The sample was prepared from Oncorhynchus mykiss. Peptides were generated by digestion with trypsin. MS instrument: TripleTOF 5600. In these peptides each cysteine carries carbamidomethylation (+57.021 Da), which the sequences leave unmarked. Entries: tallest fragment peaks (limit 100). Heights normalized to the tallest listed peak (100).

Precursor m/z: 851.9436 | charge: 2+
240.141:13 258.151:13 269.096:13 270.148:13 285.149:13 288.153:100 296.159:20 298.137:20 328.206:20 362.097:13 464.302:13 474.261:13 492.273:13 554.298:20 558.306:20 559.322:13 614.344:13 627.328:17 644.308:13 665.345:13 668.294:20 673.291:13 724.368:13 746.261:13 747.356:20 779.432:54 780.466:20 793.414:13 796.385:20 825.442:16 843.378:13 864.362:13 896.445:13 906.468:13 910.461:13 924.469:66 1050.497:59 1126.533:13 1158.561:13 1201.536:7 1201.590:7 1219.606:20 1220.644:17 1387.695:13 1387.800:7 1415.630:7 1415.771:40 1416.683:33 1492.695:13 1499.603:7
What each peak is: 288.153: y3 +PTA | 779.432: y8 | 910.461: y9 +M | 1220.644: y13 | 554.298: b6 | 793.414: b9 +PAA | 924.469: b10 +M | 1219.606: b13 +PPT | 270.148: y3-H2O | 906.468: b10-H2O | 1201.590: b13-H2O | 296.159: internal PPT | 298.137: internal PEA
Suggested sequence: GAKPEAPAAMPPTPVPTA
Confidence: fairly high
Mods: none
Elemental formula: C76H123N19O23S
Explained intensity: 39%
Bond coverage: 6 of 17
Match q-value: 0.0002